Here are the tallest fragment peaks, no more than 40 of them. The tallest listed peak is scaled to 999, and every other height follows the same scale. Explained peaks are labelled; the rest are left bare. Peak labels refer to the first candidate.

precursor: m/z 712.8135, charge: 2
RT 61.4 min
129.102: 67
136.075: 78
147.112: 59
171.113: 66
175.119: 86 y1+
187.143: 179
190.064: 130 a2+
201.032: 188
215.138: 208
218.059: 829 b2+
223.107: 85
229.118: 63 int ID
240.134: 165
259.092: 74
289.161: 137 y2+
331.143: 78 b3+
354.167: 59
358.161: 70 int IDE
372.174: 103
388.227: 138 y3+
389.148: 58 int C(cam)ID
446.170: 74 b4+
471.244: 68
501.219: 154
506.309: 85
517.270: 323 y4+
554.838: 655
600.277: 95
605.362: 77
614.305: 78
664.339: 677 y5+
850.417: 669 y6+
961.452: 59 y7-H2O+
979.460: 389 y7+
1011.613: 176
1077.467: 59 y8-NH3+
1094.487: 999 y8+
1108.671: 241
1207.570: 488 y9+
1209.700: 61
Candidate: GC(cam)IDEWFEVNR
P(correct): 99%
Next best: none in contention
Chemical formula: C62H89N17O20S; Calculated mass: 1423.6190 Da; Mass error: -4.6 ppm; Explained intensity: 64%; Bonds covered: 9 of 10; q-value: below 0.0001; Protein: E3 ubiquitin-protein ligase ZNRF2 (ZNRF2, Q8NHG8); Residues: 224-234; Taxon: Homo sapiens

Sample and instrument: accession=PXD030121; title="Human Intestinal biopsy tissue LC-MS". Biological source: Homo sapiens. Experimental condition: material: colon biopsy tissue; clinical group: severe ulcerative colitis; treatment: none (no infliximab history). The sample was digested using trypsin. The spectra come from Orbitrap Exploris 480, and fragmentation was by HCD.